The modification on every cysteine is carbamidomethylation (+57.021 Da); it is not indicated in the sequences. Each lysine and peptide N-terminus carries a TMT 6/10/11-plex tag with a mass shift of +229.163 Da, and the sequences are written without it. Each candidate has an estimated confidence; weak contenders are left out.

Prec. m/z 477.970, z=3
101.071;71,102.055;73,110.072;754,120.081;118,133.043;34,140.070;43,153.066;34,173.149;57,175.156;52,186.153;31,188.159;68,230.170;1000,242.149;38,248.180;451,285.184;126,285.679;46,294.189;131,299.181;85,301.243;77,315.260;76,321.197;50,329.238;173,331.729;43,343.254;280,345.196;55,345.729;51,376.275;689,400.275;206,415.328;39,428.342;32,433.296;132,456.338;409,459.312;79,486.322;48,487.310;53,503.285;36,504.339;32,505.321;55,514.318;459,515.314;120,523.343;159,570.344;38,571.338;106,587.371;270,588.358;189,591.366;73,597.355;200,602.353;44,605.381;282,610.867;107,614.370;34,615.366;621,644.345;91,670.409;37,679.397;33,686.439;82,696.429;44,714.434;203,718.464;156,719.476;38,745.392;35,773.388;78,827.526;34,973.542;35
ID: VANTVIQTK 99%
Modifications: only the fixed ones; Chemical formula: C58[13C]8H116N14[15N]2O18; Theoretical neutral mass: 1430.8863 Da; Explained intensity: 54%; Bonds covered: 7 of 8; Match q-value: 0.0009; Protein: Inter-alpha-trypsin inhibitor heavy chain 2 (ITIH2, A0AAA9RW75); Taxon: Bos taurus; Precursor neutral mass: 1430.888 Da
Matched peaks: {"y1 +K": 376.275, "y3 +QT": 605.381, "y4 +I": 718.464, "b1 +V": 329.238, "b2 +A": 400.275, "b3 +N": 514.318, "b4 +T": 615.366, "b5 +V": 714.434, "b6 +I": 827.526, "y2-18": 459.312, "y3-18": 587.371, "y3-17": 588.358, "y3-18^2": 294.189, "b4-18": 597.355, "b5-18": 696.429, "a1": 301.243, "a3": 486.322, "a5": 686.439, "int. IQ": 242.149, "immonium Q": 101.071, "tag ion": 230.170}

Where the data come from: The sample material stems from Bos taurus. The sample: material: serum. Digested with trypsin. The peptides were measured on Q Exactive.